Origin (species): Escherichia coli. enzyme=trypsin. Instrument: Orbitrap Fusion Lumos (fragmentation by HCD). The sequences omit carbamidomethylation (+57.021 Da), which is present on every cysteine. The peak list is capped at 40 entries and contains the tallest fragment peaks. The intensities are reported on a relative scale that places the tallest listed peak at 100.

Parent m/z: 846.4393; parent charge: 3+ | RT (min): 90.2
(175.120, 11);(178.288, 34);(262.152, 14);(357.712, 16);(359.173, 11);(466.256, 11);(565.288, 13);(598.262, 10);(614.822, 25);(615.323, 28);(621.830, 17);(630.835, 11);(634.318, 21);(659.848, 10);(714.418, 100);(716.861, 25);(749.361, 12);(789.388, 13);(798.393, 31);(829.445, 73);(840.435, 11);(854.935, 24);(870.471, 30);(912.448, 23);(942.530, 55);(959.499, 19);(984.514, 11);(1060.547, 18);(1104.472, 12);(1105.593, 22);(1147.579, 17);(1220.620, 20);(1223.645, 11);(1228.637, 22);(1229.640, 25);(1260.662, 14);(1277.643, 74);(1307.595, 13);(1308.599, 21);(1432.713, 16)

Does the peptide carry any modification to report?
No modification to report.

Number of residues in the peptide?
Residues: 22.

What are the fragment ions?
175.120 (y1), 262.152 (y2), 714.418 (y6), 357.712 (y6 2+), 829.445 (y7), 942.530 (y8), 1105.593 (y9), 1220.620 (y10), 1277.643 (y11), 749.361 (b6), 959.499 (b8), 1060.547 (b9), 1147.579 (b10), 1260.662 (b11), 630.835 (b11 2+), 1432.713 (b13), 716.861 (b13 2+), 798.393 (b14 2+), 854.935 (b15 2+), 912.448 (b16 2+), 565.288 (b10-H2O 2+), 621.830 (b11-H2O 2+), 789.388 (b14-H2O 2+), 840.435 (precursor-H2O 3+)

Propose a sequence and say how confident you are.
YDSLRNPLTSLGDYLDPELISR
ID confidence: very strong, 99%

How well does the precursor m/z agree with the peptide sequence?
The theoretical m/z is 846.4343, which gives an error of +6.0 ppm.